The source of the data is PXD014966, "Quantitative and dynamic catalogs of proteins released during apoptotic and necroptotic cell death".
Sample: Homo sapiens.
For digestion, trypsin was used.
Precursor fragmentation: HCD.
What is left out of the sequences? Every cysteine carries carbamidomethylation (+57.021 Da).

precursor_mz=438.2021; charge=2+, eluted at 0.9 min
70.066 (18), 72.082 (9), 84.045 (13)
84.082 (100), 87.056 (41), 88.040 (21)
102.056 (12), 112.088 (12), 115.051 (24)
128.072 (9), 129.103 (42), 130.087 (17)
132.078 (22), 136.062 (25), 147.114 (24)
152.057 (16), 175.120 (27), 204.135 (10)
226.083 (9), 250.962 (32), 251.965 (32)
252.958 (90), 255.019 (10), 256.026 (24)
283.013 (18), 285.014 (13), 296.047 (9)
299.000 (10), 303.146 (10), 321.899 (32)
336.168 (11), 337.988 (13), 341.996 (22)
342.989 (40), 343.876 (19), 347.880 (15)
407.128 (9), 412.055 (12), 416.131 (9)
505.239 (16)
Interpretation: NQQTNDR
Chance of being right: 90%
Formula: C32H54N14O15; Explained intensity: 15%; Bonds covered: 2 of 6; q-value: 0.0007; Observed mass: 874.390 Da; Order not fixed by the main ion series: N1-Q3, T4-D6
Annotated peaks:
imm. Q-NH3: 84.045
a1: 87.056
imm. D: 88.040
imm. R-NH3: 112.088
y1: 175.120
b2-NH3: 226.083
y4: 505.239